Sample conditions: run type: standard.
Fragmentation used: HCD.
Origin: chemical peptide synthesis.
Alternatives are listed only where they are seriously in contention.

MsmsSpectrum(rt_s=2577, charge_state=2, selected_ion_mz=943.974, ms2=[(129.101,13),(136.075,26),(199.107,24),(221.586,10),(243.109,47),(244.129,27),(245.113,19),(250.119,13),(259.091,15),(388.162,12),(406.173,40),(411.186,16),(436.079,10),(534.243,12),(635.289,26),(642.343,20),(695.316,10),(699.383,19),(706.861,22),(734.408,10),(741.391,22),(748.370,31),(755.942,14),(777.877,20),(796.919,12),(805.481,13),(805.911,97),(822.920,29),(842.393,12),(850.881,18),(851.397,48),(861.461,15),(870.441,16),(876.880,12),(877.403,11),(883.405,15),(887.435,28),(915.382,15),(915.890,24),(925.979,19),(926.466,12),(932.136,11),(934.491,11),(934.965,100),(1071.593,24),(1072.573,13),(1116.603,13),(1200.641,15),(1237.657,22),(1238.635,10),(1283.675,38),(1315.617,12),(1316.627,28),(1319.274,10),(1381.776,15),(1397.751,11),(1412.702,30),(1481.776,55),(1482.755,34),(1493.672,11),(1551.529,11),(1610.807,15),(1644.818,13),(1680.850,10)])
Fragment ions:
  934.965 precursor-H2O 2+
  805.911 b14 2+
  1481.776 b13
  243.109 b2
  406.173 b3
  1283.675 y11
  748.370 y6
  822.920 y14 2+
  136.075 imm Y
  635.289 y5
  199.107 int(PT)
  1071.593 y9
  741.391 b13 2+
  642.343 y11 2+
  411.186 int(PTPD)
  870.441 b15 2+
  861.461 y7
  259.091 y2-H2O
  1644.818 y14
  534.243 y4
  796.919 b14-H2O 2+
  388.162 b3-H2O
Rank 1: QNYPTPDPLLLTKEEE (0.98)
Elemental formula: C84H131N19O30
Theoretical neutral mass: 1885.9309 Da
Intensity explained: 50%
Bond coverage: 11 of 15
Order not fixed by the main ion series: Q1-N2, P4-T5, P6-D7, P8-L9